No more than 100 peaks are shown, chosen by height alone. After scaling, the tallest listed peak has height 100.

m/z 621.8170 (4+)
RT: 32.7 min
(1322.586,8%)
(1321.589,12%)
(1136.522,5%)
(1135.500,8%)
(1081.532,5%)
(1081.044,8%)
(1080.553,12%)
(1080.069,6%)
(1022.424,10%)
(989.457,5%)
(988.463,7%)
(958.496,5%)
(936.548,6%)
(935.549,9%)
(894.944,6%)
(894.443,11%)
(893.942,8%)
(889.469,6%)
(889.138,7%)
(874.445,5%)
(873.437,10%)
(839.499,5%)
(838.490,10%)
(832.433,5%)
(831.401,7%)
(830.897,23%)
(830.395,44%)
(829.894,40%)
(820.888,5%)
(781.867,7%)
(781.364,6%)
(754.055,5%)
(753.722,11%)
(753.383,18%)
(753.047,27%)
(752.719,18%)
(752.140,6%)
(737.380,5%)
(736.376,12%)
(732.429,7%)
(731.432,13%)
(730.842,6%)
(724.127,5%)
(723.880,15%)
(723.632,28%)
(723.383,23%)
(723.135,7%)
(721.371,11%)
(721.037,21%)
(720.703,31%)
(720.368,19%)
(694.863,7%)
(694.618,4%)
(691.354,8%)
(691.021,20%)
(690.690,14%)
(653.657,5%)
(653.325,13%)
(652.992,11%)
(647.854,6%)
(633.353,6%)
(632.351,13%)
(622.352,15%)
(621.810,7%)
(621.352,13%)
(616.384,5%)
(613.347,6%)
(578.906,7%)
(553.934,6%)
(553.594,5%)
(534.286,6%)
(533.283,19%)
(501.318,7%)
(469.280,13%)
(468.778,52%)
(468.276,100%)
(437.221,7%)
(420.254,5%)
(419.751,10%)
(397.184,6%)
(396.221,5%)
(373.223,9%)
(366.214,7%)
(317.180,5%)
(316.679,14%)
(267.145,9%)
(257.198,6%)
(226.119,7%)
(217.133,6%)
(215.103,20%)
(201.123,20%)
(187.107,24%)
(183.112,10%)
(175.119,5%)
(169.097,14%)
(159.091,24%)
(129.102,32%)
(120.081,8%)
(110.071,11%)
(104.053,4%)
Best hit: EVWIERDDFMLDPPKKYFR
Confidence: firm, 99%
Next best: none
Molecular formula: C116H170N28O31S
Monoisotopic mass: 2483.2308 Da
Precursor mass error: +3.3 ppm
Matched intensity: 37%
Bonds covered: 9 of 18
Protein match: Glutamine--tRNA ligase (glnS, B2UNE7)
Organism: Akkermansia muciniphila
Measured neutral mass: 2483.239 Da
Order taken from the database: E1-V2, E5-F9, L11-D12, P14-K15, K16-F18
Peak identities:
- 104.05: immonium M
- 120.08: immonium F
- 159.09: immonium W
- 175.12: y1
- 201.12: a2
- 397.18: b3-H2O
- 419.75: y6++
- 420.25: y6++ 13C
- 468.28: y7++
- 468.78: y7++ 13C
- 469.28: y7++ 13C2
- 613.35: y4
- 647.85: y10++
- 652.99: y15+++
- 653.33: y15+++ 13C
- 653.66: y15+++ 13C2
- 690.69: y16+++
- 691.02: y16+++ 13C
- 691.35: y16+++ 13C2
- 752.72: y17+++
- 753.05: y17+++ 13C
- 753.38: y17+++ 13C2
- 753.72: y17+++ 13C3
- 838.49: y6
- 839.50: y6 13C
- 935.55: y7
- 936.55: y7 13C
- 1321.59: b10
- 1322.59: b10 13C
Likely also present: VDPQGLHVVPFKKPTTEELDHDFLWR, charge 5, m/z 621.53; its peaks: b2 215.10, y4 621.35, y5 736.38, y6 873.44, y7 988.46

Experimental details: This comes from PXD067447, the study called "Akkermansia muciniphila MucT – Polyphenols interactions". organism=Akkermansia muciniphila ATCC BAA-835. Recorded for this sample: strain: MucT (ATCC BAA-835); material: cells; medium: basal medium; treatment: vehicle control; time: 21 h. Digestion: trypsin. Run on Orbitrap Exploris 480, fragmented with HCD.